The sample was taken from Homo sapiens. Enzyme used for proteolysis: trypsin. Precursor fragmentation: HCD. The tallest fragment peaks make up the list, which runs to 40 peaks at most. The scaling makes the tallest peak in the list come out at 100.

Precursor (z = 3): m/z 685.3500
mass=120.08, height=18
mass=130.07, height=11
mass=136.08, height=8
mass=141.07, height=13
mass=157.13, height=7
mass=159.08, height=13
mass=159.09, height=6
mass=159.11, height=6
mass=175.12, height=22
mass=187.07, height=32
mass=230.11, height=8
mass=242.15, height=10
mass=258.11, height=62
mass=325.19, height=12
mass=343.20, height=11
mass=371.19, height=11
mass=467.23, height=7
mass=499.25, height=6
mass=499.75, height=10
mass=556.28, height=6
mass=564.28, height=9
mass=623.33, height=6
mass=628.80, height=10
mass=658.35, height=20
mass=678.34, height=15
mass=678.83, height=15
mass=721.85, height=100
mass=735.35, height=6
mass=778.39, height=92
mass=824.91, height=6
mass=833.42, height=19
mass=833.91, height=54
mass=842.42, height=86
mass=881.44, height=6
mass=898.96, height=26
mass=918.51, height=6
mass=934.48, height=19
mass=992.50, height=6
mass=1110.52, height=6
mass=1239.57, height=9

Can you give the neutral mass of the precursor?
2053.028 Da, obtained as 3 × (m/z − 1.00728).

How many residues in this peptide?
It has 17 residues.

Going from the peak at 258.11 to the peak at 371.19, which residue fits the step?
gap=113.08; residue=leucine or isoleucine (L/I); residue mass=113.08

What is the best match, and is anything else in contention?
ADALQLSVEEFVERYER
Confidence: 90%

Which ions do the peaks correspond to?
721.85 [y11++], 778.39 [y12++], 842.42 [y13++], 258.11 [b3+], 833.91 [y13-NH3++], 187.07 [b2+], 898.96 [y14++], 175.12 [y1+], 833.42 [y6-H2O+], 934.48 [y15++], 120.08 [Imm-F], 678.83 [y10++ isotope], 678.34 [y10++], 159.08 [a2+], 343.20 [a4+], 371.19 [b4+], 242.15 [internal LQ], 628.80 [y9++], 499.75 [y7++], 564.28 [y8++], 1239.57 [y9-NH3+], 136.08 [Imm-Y], 230.11 [a3+], 467.23 [y3+], 735.35 [y5-NH3+], 499.25 [b5+], 1110.52 [y8-NH3+], 623.33 [y4+]

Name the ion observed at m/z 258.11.
You are looking at b3+ at m/z 258.11, which corresponds to the first 3 residues (ADA), charge 1+.

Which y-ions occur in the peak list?
y1, y3, y4, y7, y8, y9, y10, y11, y12, y13, y14 and y15.